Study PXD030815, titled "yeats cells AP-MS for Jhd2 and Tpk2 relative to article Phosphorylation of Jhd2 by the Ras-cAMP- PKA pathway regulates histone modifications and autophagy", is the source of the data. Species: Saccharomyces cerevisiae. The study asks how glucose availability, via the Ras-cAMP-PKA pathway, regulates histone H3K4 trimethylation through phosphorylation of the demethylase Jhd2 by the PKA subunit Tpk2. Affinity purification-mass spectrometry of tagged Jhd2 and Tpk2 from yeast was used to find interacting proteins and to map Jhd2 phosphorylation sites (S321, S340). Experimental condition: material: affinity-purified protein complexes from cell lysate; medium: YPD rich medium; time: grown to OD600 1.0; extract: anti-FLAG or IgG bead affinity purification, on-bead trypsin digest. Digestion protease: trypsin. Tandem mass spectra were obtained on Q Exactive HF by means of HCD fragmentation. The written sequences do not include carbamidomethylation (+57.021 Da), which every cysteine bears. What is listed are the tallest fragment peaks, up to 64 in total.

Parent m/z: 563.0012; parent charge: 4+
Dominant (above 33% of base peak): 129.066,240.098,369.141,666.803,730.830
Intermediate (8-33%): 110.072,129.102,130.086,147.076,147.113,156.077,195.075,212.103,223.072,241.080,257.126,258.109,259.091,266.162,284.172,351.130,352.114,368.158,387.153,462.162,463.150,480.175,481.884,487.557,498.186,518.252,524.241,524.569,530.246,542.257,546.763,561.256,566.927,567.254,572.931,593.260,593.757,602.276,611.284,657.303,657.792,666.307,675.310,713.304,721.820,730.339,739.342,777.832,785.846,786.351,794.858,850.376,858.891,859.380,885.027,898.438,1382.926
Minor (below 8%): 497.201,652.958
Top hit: EQEEQQQQEGHNNKEEHK
Confidence in the match: very strong, 99%
Backbone bonds with an ion: 11 of 17
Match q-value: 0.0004
Protein match: RNA polymerase II degradation factor 1 (DEF1, P35732)
Protein positions: 201-218
Organism: Saccharomyces cerevisiae
Neutral mass: 2247.976 Da
Labelled peaks: immonium H at 110.07 | y1-H2O at 129.10 | y1-NH3 at 130.09 | y1 at 147.11 | b2-H2O at 240.10 | b2-NH3 at 241.08 | int(QQ) at 257.13 | b2 at 258.11 | int(EE) at 259.09 | y2-H2O at 266.16 | y2 at 284.17 | b3-H2O at 369.14 | b3 at 387.15 | b4-H2O at 498.19 | y8++ at 518.25 | y4-H2O at 524.24 | y4 at 542.26 | y9++ at 546.76 | y10-H2O++ at 602.28 | y10++ at 611.28 | y11-H2O++ at 666.31 | y11-NH3++ at 666.80 | y11++ at 675.31 | y12-H2O++ at 730.34 | y12-NH3++ at 730.83 | y12++ at 739.34 | y13-NH3++ at 794.86 | y14-NH3++ at 858.89 | y7 at 898.44